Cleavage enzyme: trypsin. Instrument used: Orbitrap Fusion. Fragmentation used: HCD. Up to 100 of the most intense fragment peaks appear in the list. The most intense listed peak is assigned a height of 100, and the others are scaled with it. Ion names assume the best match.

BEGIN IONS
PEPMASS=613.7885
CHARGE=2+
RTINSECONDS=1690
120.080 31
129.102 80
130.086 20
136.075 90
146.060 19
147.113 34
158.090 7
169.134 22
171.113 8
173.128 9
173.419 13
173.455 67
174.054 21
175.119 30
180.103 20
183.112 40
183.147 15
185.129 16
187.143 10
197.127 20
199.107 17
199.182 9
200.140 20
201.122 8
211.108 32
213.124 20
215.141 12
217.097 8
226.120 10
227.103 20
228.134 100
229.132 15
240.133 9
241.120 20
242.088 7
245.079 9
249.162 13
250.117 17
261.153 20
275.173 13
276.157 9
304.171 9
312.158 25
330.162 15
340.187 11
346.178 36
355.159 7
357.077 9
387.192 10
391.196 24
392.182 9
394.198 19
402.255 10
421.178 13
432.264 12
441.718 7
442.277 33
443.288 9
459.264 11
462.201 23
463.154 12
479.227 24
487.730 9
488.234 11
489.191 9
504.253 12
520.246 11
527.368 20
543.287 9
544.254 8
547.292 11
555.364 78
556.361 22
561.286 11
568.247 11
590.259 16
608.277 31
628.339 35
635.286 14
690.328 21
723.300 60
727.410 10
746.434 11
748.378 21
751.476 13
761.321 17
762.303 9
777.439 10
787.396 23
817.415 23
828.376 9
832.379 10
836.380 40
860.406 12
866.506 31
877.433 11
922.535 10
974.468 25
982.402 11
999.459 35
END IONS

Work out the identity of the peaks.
{"147.113": "y1", "261.153": "y2", "479.227": "y3", "608.277": "y4", "723.300": "y5", "836.380": "y6", "999.459": "y7", "228.134": "b2", "391.196": "b3", "129.102": "y1-18", "130.086": "y1-17", "462.201": "y3-17", "590.259": "y4-18", "982.402": "y7-17", "211.108": "b2-17", "200.140": "a2", "392.182": "internal YLD", "136.075": "imm Y"}

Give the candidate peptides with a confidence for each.
- LNYLDEW[Dioxidation]NK (confidence 90%)

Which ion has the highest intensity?
Identity of m/z 228.134: b2 - the first 2 residues (LN), charge 1+.